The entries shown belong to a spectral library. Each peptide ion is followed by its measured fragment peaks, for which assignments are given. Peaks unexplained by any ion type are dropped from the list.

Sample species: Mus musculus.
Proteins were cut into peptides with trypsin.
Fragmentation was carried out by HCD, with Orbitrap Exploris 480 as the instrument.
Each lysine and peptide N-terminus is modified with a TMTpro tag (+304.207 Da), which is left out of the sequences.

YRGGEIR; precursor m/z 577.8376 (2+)
136.077 4 imm Y
157.109 3 y1-H2O
158.093 9 y1-NH3
175.120 62 y1
271.178 6 y2-NH3
288.205 91 y2
434.240 8 b5^2
474.270 2 y4
531.292 11 y5
568.833 9 prec-H2O^2
569.325 100 prec-NH3^2
624.384 3 b2
721.401 6 b4-NH3
738.427 3 b4
839.476 45 a5
850.445 19 b5-NH3
867.471 69 b5
952.560 6 a6
980.563 3 b6
Match confidence: 0.95

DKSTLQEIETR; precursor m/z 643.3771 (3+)
158.093 21 y1-NH3
175.120 80 y1
259.142 9 y2-NH3
276.169 100 y2
305.216 29 whole tag
420.244 22 b1
518.297 30 y4
520.820 12 b4^2
577.362 21 b5^2
641.391 25 b6^2
647.340 13 y5
705.914 36 b7^2
754.939 32 y10^2
762.457 14 b8^2
775.400 11 y6
826.977 11 b9^2
888.488 14 y7
989.532 10 y8
1076.565 19 y9
Match confidence: 0.99